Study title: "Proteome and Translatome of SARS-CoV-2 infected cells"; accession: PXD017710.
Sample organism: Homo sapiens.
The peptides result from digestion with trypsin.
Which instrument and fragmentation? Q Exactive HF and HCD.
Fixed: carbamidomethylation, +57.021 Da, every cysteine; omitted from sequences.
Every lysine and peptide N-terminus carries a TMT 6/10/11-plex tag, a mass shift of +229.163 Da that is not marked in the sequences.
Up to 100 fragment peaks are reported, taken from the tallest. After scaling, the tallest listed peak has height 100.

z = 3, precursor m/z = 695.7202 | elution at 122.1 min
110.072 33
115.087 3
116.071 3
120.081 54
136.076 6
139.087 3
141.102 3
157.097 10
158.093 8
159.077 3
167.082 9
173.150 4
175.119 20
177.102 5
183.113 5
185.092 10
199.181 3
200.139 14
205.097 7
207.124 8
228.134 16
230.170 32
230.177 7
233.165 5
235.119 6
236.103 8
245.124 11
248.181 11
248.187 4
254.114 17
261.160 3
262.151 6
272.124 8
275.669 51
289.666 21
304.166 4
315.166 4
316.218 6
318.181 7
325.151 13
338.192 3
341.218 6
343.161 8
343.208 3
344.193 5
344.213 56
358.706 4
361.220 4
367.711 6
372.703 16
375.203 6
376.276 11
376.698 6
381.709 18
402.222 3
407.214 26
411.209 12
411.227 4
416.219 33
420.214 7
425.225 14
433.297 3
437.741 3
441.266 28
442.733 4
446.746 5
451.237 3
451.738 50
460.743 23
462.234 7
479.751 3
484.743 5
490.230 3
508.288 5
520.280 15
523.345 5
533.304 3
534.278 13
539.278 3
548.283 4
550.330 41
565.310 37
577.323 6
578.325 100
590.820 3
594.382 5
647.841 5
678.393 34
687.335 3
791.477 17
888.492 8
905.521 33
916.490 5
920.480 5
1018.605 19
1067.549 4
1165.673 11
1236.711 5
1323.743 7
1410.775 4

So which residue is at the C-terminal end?
Arginine, symbol R.

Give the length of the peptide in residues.
It has 17 residues.

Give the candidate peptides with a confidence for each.
NPHPSSAFLNLIGFVSR (confidence 99%)

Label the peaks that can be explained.
175.119 y1 +R, 262.151 y2 +S, 361.220 y3 +V, 508.288 y4 +F, 565.310 y5 +G, 678.393 y6 +I, 791.477 y7 +L, 905.521 y8 +N, 1018.605 y9 +L, 1165.673 y10 +F, 1236.711 y11 +A, 1323.743 y12 +S, 1410.775 y13 +S, 344.213 b1 +N, 441.266 b2 +P, 578.325 b3 +H, 289.666 b3^2, 338.192 b4^2 +P, 381.709 b5^2 +S, 425.225 b6^2 +S, 920.480 b7 +A, 460.743 b7^2, 1067.549 b8 +F, 534.278 b8^2, 590.820 b9^2 +L, 647.841 b10^2 +N, 158.093 y1-17, 245.124 y2-17, 343.208 y3-18, 344.193 y3-17, 548.283 y5-17, 888.492 y8-17, 372.703 b5-18^2, 416.219 b6-18^2, 451.738 b7-18^2, 316.218 a1, 550.330 a3, 157.097 internal PS-28, 159.077 internal SA, 167.082 internal PS-18, 177.102 internal GF-28, 185.092 internal PS, 200.139 internal LN-28, 205.097 internal GF, 207.124 internal PH-28, 228.134 internal LN, 233.165 internal FL-28, 235.119 internal PH, 254.114 internal PSS-18, 261.160 internal FL, 272.124 internal PSS, 304.166 internal GFV, 318.181 internal IGF, 341.218 internal LNL, 343.161 internal PSSA, 375.203 internal FLN, 490.230 internal PSSAF, 110.072 immonium H, 120.081 immonium F, 230.170 whole tag

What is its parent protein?
Biliverdin reductase A (BLVRA, P53004), residues 29 to 45.

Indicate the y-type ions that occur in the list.
y1, y2, y3, y4, y5, y6, y7, y8, y9, y10, y11, y12 and y13.